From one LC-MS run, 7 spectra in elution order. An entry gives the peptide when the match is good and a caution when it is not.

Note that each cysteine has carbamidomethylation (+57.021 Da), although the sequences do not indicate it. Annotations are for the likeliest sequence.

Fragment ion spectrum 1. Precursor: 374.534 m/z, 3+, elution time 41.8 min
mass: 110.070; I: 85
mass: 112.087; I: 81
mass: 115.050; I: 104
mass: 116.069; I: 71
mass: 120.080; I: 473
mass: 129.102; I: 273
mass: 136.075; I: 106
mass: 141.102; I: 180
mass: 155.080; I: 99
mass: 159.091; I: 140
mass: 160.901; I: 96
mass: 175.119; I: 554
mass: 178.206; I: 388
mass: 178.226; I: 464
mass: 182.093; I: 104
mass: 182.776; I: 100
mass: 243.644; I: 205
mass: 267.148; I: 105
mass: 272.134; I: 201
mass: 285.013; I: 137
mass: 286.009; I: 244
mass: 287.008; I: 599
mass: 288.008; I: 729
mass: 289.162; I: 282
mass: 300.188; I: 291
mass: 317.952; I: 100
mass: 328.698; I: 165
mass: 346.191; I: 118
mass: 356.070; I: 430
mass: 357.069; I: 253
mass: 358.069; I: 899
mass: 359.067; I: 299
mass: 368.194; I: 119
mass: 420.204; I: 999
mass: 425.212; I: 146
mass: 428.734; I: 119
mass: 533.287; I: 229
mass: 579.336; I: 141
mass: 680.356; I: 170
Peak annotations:
y1 +R	175.119
y2 +N	289.162
y3 +M	420.204
y4 +I	533.287
y4++	267.148
y5 +F	680.356
y2-NH3	272.134
b2-H2O	182.093
b3-NH3	425.212
imm. R-NH3	112.087
imm. F	120.080
Proposed sequence: QAK[+114.0429]FIMNR
Assignment confidence: 0.99
Measured neutral mass: 1120.580 Da

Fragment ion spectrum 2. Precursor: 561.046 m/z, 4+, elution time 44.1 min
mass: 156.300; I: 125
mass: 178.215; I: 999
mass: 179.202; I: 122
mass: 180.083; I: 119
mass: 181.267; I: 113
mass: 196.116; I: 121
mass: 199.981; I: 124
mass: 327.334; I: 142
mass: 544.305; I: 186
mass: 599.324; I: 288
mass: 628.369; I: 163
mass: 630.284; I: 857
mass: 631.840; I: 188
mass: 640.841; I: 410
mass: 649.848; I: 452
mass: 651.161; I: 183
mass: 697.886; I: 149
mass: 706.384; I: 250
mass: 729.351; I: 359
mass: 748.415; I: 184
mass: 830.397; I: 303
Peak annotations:
y6	630.284
y7 +V	729.351
y8 +T	830.397
b10++	599.324
b11++ +T	649.848
b12++ +L	706.384
b11-H2O++	640.841
b12-NH3++	697.886
Proposed sequence: K[+114.0429]GTKHLSPYATLTVGDSSHK
Assignment confidence: 0.60
Lower-ranked matches: KGTK[+114.0429]HLSPYATLTVGDSSHK - 0.30
The site of the modification is ambiguous.
Measured neutral mass: 2240.155 Da

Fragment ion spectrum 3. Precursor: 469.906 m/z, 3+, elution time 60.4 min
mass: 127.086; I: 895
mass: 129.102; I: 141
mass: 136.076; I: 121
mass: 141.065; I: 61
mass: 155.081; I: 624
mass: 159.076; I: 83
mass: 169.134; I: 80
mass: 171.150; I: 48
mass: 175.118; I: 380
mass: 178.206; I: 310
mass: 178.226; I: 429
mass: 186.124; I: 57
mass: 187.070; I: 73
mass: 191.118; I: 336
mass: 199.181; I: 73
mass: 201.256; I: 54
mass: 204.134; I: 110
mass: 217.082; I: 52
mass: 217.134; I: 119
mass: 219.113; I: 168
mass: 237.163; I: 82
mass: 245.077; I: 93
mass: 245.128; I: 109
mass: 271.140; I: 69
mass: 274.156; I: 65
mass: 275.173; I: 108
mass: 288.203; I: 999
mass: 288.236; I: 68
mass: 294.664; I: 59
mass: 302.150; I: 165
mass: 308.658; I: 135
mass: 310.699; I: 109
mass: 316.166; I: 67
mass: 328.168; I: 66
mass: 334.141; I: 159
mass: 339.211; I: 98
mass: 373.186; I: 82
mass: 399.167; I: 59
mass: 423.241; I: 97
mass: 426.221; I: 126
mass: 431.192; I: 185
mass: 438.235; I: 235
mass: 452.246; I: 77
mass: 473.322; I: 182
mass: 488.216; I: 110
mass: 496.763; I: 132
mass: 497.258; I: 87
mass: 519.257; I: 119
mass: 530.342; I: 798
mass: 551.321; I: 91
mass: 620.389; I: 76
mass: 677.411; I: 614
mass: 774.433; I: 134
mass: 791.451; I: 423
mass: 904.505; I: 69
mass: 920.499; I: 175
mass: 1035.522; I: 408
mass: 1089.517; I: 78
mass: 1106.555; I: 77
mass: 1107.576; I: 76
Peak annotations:
y1 +R	175.118
y2 +L	288.203
y3 +K[+114.0429]	530.342
y4 +F	677.411
y4++	339.211
y5 +N	791.451
y6 +E	920.499
y7 +D	1035.522
y8 +A	1106.555
b2 +GP	155.081
b3 +F	302.150
b4 +A	373.186
b5 +D	488.216
y5-NH3	774.433
y6-NH3++	452.246
y8-NH3	1089.517
a2	127.086
a3	274.156
AD-CO internal	159.076
AD internal	187.070
FA-CO internal	191.118
DE-CO internal	217.082
PF-CO internal	217.134
FA internal	219.113
DE internal	245.077
PF internal	245.128
PFA internal	316.166
FAD internal	334.141
PFAD internal	431.192
Proposed sequence: GPFADENFK[+114.0429]LR
Assignment confidence: 0.99
Measured neutral mass: 1406.696 Da

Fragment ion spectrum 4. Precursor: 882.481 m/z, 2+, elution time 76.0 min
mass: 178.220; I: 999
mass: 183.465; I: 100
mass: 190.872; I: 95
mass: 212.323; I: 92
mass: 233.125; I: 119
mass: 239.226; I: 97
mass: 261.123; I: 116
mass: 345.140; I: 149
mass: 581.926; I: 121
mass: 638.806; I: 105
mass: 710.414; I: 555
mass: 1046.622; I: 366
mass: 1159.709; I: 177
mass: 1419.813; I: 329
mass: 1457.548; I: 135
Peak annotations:
y9	1046.622
y10 +I	1159.709
y12 +PY	1419.813
y12++	710.414
b4	345.140
PY internal	261.123
Proposed sequence: [+42.0106]-SGGTPYIGSK[+114.0429]ISLISK
Assignment confidence: 0.50
Lower-ranked matches: [+42.0106]-SGGTPYIGSKISLISK[+114.0429] - 0.10
The site of the modification is ambiguous.
Measured neutral mass: 1762.947 Da

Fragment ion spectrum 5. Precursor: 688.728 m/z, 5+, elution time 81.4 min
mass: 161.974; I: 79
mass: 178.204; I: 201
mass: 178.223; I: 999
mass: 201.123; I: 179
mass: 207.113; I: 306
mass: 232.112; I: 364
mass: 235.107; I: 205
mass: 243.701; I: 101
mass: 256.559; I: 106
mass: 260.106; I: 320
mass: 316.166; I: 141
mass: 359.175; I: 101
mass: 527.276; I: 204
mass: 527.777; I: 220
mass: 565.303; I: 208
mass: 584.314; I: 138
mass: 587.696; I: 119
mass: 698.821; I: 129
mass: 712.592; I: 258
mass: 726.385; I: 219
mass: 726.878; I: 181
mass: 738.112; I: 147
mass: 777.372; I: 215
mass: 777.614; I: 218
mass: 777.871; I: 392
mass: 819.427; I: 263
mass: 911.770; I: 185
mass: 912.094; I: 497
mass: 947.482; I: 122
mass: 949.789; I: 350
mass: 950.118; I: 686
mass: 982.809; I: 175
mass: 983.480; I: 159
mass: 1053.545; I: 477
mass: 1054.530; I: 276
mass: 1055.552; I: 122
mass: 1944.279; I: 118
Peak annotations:
y7	819.427
y9 +PH	1053.545
y9++	527.276
y13++	726.385
y14+++ +K[+114.0429]	565.303
y16++ +EA	947.482
y23+++	912.094
y24+++ +L	949.789
y25+++ +V	982.809
b2 +FS	235.107
b3-H2O	316.166
a2	207.113
VCV internal	359.175
y9++ isotope	527.777
y24+++ isotope	950.118
Proposed sequence: FSVCVLGDQQHCDEAK[+114.0429]AVDIPHMDIEALK
Assignment confidence: 0.90
Measured neutral mass: 3438.604 Da

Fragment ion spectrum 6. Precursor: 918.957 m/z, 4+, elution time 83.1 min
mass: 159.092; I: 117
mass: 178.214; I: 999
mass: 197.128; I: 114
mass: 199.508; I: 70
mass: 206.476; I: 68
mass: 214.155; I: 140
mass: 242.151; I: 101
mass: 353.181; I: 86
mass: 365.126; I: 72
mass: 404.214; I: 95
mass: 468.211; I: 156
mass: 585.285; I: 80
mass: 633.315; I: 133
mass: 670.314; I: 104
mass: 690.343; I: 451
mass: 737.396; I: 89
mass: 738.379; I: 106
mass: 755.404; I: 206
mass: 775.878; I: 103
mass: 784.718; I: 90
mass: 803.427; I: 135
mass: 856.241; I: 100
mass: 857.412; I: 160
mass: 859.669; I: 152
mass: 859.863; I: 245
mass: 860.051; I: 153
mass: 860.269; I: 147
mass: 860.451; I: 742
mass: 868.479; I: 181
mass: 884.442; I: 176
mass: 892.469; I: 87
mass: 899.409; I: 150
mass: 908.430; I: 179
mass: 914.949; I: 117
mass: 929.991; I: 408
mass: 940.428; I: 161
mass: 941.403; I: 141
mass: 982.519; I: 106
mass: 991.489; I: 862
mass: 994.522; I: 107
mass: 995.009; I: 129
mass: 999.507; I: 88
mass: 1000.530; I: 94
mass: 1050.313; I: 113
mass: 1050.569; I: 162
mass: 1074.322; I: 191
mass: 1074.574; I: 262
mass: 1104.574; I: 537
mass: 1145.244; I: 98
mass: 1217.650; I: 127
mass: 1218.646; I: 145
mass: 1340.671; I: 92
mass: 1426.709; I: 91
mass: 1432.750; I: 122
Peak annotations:
y4	404.214
y6 +TQ	633.315
y7 +G	690.343
y8 +L	803.427
y9 +G	860.451
y10 +M	991.489
y11 +I	1104.574
y12 +L	1217.650
y14 +NT	1432.750
y17++ +PSK[+114.0429]	929.991
y18++ +E	994.522
b2 +QL	242.151
b3-NH3	353.181
b4-NH3	468.211
b8-H2O	940.428
b8-NH3	941.403
b12-H2O++	670.314
b16-NH3++	899.409
a2	214.155
PSK[+114.0429]NTL internal	755.404
imm. W	159.092
y12 isotope	1218.646
Proposed sequence: QLQDMQDVGKVDAAWEPSK[+114.0429]NTLIMGLGTQGAEK
Assignment confidence: 0.90
Measured neutral mass: 3671.799 Da

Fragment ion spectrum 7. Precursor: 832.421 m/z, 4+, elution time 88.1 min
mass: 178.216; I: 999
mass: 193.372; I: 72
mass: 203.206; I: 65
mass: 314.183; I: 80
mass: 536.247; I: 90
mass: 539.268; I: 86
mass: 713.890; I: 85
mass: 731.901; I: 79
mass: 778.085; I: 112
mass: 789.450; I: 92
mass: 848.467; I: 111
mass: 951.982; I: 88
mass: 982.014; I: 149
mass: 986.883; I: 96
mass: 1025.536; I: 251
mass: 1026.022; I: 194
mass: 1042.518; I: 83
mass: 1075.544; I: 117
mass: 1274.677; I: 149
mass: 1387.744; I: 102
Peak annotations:
y11	1274.677
y12 +I	1387.744
y19++	982.014
y20++ +S	1025.536
b2 +K[+114.0429]A	314.183
Proposed sequence: K[+114.0429]APGFGGFGSSAVSGGSTAAMITETIIETDKPK
Assignment confidence: 0.60
Measured neutral mass: 3325.655 Da

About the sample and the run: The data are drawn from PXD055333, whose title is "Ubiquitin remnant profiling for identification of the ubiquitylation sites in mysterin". The sample was sourced from Homo sapiens. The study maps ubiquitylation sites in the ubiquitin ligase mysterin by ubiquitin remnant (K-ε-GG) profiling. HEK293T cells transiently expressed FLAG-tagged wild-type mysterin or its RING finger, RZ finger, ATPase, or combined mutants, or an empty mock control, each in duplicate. Recorded for this sample: strain: HEK293T; material: cells; extract: K-ε-GG ubiquitin remnant peptide enrichment. Protease for the digest: trypsin. Instrument: Orbitrap Fusion Lumos; fragmentation: HCD.